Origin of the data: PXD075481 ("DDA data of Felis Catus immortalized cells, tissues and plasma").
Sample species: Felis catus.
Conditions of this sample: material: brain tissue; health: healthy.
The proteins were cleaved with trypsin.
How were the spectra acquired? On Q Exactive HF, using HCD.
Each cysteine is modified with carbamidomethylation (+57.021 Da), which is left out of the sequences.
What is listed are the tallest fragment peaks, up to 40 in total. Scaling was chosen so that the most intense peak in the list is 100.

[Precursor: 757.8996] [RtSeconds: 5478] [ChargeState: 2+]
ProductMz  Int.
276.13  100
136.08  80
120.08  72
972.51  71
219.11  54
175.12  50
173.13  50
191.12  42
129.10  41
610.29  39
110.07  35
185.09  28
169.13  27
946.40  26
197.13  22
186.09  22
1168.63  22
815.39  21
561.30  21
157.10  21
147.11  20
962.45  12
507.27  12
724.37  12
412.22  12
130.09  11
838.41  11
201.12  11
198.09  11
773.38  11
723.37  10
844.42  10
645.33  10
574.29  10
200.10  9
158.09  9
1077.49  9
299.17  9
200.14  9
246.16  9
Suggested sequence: AFGAPVPSVQWLDK
Match confidence: probable, 90%
Modified residues: none
Monoisotopic mass: 1513.7929 Da
Mass error: -5.5 ppm
Intensity explained: 44%
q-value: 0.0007
Source protein: L1 cell adhesion molecule (L1CAM, A0ABI7VRW1)
Species: Felis catus
Order taken from the database: A1-F2, P5-V6, P7-Q10, W11-D13
Assigned peaks: 276.13 b3+, 120.08 immonium F, 972.51 y8+, 219.11 b2+, 191.12 a2+, 129.10 y1-H2O+, 1168.63 y10+, 561.30 y4+, 147.11 y1+, 412.22 int. PSVQ, 130.09 y1-NH3+